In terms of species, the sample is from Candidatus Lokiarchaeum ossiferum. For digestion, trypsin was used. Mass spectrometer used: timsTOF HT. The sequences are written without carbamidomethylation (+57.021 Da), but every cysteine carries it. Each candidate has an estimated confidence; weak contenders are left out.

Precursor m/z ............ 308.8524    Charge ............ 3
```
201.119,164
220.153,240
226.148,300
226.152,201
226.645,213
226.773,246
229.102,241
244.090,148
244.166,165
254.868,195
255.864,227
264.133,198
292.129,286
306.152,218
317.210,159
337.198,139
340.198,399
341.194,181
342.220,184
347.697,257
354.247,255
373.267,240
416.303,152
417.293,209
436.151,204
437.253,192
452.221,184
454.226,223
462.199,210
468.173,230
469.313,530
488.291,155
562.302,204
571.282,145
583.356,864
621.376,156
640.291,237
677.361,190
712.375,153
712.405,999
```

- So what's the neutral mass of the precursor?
  923.535 Da = 3 × (m/z − 1.00728).

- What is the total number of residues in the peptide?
  It contains 8 residues.

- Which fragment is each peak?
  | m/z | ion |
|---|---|
| 244.166 | y2 |
| 469.313 | y4 |
| 583.356 | y5 |
| 712.405 | y6 |
| 354.247 | y3-H2O |
| 226.645 | y4-NH3++ |
| 347.697 | y6-H2O++ |
| 340.198 | int(NPK) |
| 437.253 | int(NPKP) |

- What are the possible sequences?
  IVENPKPK
Confidence: strong, 95%
Alternatives: none close

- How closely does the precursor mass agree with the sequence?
  -9.3 ppm, based on a calculated m/z of 308.8553.

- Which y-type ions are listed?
  y2, y4, y5 and y6.

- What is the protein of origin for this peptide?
  Uncharacterized protein (NEF87_002070, A0ABY6HQW4), residues 8 to 15.

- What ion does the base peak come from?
  The peak at m/z 712.405 comes from y6, that is, the last 6 residues (ENPKPK), charge 1+.